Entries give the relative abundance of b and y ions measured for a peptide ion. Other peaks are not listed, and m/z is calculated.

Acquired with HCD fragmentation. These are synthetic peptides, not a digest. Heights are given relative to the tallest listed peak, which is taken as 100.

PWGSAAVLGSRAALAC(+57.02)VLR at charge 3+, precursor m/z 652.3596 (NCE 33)
175.119;6% = y1
284.139;11% = b2
288.203;1% = y2
341.161;2% = b3
428.193;2% = b4
515.303;1% = y9++
587.330;2% = y11++
643.872;6% = y12++
669.336;1% = b7
693.406;5% = y13++
728.924;9% = y14++
764.443;9% = y15++
807.959;11% = y16++
836.470;100% = y17++
839.441;1% = b9
873.497;2% = y8
929.509;51% = y18++

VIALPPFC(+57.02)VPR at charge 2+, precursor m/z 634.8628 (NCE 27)
175.119;1% = y1
213.160;18% = b2
272.172;1% = y2
284.197;58% = b3
339.673;1% = y5++
371.240;1% = y3
388.200;2% = y6++
397.281;9% = b4
436.726;60% = y7++
493.268;2% = y8++
494.334;1% = b5
531.271;1% = y4
678.339;1% = y5
775.392;8% = y6
872.445;100% = y7
985.529;4% = y8
997.554;1% = b9
1056.566;14% = y9
1169.650;1% = y10

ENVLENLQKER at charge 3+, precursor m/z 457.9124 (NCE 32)
175.119;23% = y1
216.632;1% = y3++
244.093;30% = b2
280.661;2% = y4++
304.162;21% = y2
337.203;12% = y5++
343.161;2% = b3
394.225;48% = y6++
432.257;37% = y3
456.245;1% = b4
458.746;83% = y7++
515.288;100% = y8++
560.315;44% = y4
564.822;22% = y9++
621.844;2% = y10++
673.399;23% = y5
699.331;1% = b6
787.442;31% = y6
916.485;20% = y7
1029.569;5% = y8

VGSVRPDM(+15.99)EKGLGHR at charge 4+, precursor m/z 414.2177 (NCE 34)
156.593;1% = y2++
157.097;11% = b2
175.119;29% = y1
241.645;1% = y4++
244.129;1% = b3
270.156;6% = y5++
312.178;5% = y2
315.164;1% = y8+++
334.204;10% = y6++
369.199;29% = y3
398.725;1% = y7++
437.891;1% = y11+++
470.914;1% = y12+++
472.243;5% = y8++
482.283;17% = y4
493.917;2% = b14+++
499.925;4% = y13+++
518.932;28% = y14+++
539.305;100% = y5
656.333;2% = y11++
667.400;13% = y6
705.867;1% = y12++
740.372;1% = b14++

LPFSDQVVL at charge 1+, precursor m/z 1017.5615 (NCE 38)
132.102;1% = y1
211.144;100% = b2
231.170;5% = y2
358.213;40% = b3
445.245;27% = b4
560.271;61% = b5
688.330;52% = b6
787.398;9% = b7
886.467;2% = b8

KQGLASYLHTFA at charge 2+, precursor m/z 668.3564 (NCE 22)
237.123;7% = y2
257.161;5% = b2
338.171;10% = y3
427.266;5% = b4
475.230;15% = y4
498.303;5% = b5
499.775;25% = b9++
550.298;100% = b10++
588.314;10% = y5
604.309;12% = y11++
623.833;77% = b11++
748.399;6% = b7
751.377;4% = y6
838.409;5% = y7
861.483;16% = b8
909.446;12% = y8
998.542;19% = b9
1079.552;14% = y10
1207.611;14% = y11

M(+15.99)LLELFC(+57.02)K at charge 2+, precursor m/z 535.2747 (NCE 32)
147.113;16% = y1
261.127;46% = b2
307.143;65% = y2
374.211;38% = b3
405.215;3% = y6++
454.212;48% = y3
567.296;42% = y4
616.337;3% = b5
696.339;67% = y5
763.406;1% = b6
809.423;100% = y6
922.507;16% = y7

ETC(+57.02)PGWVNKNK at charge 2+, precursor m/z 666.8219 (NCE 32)
147.113;9% = y1
231.098;7% = b2
261.156;17% = y2
389.251;8% = y3
391.128;9% = b3
394.724;2% = y6++
423.235;3% = y7++
471.761;35% = y8++
503.294;23% = y4
545.202;1% = b5
551.777;33% = y9++
602.362;21% = y5
731.282;2% = b6
788.441;11% = y6
830.350;2% = b7
845.463;17% = y7
942.516;100% = y8
1102.546;9% = y9
1186.531;2% = b10
1203.594;1% = y10